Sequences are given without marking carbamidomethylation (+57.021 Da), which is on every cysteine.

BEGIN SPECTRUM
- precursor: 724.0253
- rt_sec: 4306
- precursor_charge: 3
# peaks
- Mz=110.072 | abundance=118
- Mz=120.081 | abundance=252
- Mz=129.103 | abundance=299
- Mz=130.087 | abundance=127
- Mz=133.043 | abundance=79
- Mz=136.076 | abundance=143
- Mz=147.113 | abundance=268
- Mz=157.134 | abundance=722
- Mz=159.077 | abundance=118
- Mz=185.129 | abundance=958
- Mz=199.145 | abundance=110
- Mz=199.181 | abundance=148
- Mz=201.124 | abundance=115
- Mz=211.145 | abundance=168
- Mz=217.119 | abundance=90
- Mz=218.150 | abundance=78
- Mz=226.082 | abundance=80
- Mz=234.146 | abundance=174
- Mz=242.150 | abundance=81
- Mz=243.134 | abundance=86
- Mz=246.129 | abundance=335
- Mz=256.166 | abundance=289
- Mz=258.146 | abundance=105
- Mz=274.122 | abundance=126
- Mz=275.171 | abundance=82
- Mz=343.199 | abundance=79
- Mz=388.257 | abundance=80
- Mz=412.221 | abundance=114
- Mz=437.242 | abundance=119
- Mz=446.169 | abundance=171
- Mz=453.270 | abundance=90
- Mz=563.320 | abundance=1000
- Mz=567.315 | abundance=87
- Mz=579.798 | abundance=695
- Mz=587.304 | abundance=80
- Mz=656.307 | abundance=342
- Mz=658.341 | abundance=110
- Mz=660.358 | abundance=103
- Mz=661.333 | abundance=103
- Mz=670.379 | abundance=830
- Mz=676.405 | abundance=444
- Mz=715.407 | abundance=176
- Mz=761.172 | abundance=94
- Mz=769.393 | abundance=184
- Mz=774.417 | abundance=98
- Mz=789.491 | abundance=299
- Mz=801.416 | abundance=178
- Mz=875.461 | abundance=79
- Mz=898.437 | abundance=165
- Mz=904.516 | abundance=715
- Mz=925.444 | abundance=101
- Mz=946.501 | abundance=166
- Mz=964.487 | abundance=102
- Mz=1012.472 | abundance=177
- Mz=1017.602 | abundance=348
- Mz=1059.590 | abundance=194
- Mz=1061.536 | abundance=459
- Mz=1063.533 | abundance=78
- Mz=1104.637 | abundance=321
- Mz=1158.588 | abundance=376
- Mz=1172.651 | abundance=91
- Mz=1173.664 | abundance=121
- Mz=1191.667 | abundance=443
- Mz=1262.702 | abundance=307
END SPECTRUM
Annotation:
- 129.103: y1-H2O
- 130.087: y1-NH3
- 133.043: a1
- 136.076: imm(Y)
- 147.113: y1
- 217.119: y2-NH3
- 234.146: y2
- 246.129: a2
- 274.122: b2
- 437.242: int(PPLE)
- 446.169: b4
- 453.270: int(PLLE)
- 567.315: int(PLLEN)
- 579.798: y10 2+
- 656.307: b6
- 670.379: y6
- 769.393: b7
- 801.416: y7
- 898.437: b8
- 964.487: y8
- 1012.472: b9
- 1061.536: y9
- 1158.588: y10
Candidate: CLGDPLLENPPYMPPLESK (confidence 0.99)
Molecular formula: C97H152N22O30S2; Monoisotopic mass: 2169.0486 Da; Cleavages seen: 12 of 18; Protein: Sucrase-isomaltase, intestinal (si, A0AC58HWA7); Species: Danio rerio; Order taken from the database: C1-L2, G3-D4, P5-L6, P14-E17

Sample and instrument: Sample source (organism): Danio rerio. Recorded for this sample: material: gastrointestinal tract. Proteins were subjected to digestion with trypsin. Instrument: Q Exactive HF (fragmentation by HCD).